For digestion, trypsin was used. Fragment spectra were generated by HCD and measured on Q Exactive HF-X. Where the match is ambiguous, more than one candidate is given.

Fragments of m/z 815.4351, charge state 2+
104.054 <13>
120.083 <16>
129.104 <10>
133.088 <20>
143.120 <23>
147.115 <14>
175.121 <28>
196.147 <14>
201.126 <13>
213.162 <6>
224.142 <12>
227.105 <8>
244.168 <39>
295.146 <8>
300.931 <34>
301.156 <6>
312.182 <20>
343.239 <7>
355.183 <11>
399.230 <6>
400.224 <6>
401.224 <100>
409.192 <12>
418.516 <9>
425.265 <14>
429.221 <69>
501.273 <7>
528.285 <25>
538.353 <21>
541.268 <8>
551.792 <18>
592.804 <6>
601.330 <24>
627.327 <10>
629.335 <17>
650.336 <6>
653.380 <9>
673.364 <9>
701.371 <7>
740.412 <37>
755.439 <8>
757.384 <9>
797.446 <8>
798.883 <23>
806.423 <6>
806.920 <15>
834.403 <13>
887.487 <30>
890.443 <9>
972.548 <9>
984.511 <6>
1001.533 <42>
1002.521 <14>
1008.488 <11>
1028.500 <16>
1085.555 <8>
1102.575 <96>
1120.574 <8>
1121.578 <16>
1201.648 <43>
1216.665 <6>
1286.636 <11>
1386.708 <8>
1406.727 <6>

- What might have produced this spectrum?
  1. (-17.03)-QFGIVTNFSDLLHR (almost certain, 99%)

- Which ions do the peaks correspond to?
  120.083 is Imm-F | 175.121 is y1 | 201.126 is internal VT | 213.162 is internal IV | 312.182 is y2 | 401.224 is a4 | 425.265 is y3 | 429.221 is b4 | 501.273 is y8++ | 528.285 is b5 | 538.353 is y4 | 551.792 is y9++ | 592.804 is y10-NH3++ | 601.330 is y10++ | 629.335 is b6 | 653.380 is y5 | 740.412 is y6 | 806.423 is parent-H2O++ | 806.920 is parent-NH3++ | 887.487 is y7 | 890.443 is b8 | 984.511 is y8-NH3 | 1001.533 is y8 | 1085.555 is y9-NH3 | 1102.575 is y9 | 1201.648 is y10

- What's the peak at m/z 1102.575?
  The peak at m/z 1102.575 belongs to y9, i.e. the last 9 residues (TNFSDLLHR), charge 1+.

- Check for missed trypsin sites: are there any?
  No missed cleavages.

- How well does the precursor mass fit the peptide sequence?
  Compared with the calculated m/z (815.4228), the error amounts to +15.1 ppm.

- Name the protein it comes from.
  Diacylglycerol kinase family protein (KII88_07830, A0AB35G0W2, Leuconostoc gelidum), residues 142 to 155; the same sequence is also encoded elsewhere (other genes: 2).